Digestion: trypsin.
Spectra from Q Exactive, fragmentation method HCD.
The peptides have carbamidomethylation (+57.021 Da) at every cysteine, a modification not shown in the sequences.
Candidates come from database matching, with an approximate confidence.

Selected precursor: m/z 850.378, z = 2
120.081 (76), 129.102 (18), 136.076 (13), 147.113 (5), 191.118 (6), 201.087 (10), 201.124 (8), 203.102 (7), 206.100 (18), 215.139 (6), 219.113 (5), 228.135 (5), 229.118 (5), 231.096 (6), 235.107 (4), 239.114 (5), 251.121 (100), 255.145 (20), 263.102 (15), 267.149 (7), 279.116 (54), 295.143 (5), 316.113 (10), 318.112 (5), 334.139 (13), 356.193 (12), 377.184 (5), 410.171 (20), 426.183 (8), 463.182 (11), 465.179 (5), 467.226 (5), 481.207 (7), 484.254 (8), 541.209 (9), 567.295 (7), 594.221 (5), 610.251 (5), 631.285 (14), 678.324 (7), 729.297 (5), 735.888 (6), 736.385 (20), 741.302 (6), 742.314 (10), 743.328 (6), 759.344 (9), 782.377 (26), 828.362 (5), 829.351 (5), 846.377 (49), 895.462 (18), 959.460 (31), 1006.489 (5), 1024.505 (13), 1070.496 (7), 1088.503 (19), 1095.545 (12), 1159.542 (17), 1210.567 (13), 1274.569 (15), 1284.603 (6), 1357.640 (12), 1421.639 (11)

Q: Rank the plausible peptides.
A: MFFDAELSQM[Oxidation]QTHV (firm, 99%)

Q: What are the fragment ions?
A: 120.08 (immonium F), 201.09 (int AE), 201.12 (int LS), 235.11 (int FD-CO), 239.11 (int TH), 251.12 (a2), 255.15 (y2), 263.10 (int FD), 267.15 (int FF-CO), 279.12 (b2), 295.14 (int FF), 316.11 (int DAE), 334.14 (int FDA), 356.19 (y3), 410.17 (int FFD), 426.18 (b3), 463.18 (int FDAE), 467.23 (y4-NH3), 481.21 (int FFDA), 484.25 (y4), 541.21 (b4), 631.29 (y5), 742.31 (y6-NH3), 759.34 (y6), 782.38 (y7-CH4SO), 828.36 (y7-H2O), 829.35 (y7-NH3), 846.38 (y7), 895.46 (y8-CH4SO), 959.46 (y8), 1024.51 (y9-CH4SO), 1070.50 (y9-H2O), 1088.50 (y9), 1095.55 (y10-CH4SO), 1159.54 (y10), 1210.57 (y11-CH4SO), 1274.57 (y11), 1357.64 (y12-CH4SO), 1421.64 (y12)

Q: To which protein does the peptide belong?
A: Keratin, type II cytoskeletal 5 (KRT5, P13647), residues 305 to 318.